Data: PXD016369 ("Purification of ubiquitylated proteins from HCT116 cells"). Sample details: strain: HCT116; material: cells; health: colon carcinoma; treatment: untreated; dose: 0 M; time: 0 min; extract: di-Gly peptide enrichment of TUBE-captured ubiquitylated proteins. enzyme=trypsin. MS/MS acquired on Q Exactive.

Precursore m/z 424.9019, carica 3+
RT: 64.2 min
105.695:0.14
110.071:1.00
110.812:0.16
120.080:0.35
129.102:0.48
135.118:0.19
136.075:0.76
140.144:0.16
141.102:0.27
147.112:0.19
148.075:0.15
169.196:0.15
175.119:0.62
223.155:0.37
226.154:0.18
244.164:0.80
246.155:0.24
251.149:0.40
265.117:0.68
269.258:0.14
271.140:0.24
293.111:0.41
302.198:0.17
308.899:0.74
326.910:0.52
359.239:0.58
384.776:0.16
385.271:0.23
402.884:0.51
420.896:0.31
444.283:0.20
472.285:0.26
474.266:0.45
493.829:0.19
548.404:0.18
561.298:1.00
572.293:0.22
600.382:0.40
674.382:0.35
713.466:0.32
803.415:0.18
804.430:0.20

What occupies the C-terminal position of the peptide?
R, arginine.

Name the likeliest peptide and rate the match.
1. INK(+114.04)ELSDLAR [confident]

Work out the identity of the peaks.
{"175.119": "y1", "246.155": "y2", "359.239": "y3", "474.266": "y4", "561.298": "y5", "674.382": "y6"}

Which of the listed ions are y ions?
y1, y2, y3, y4, y5 and y6.

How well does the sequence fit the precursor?
The calculated m/z equals 424.9017; accordingly, the error equals +0.4 ppm.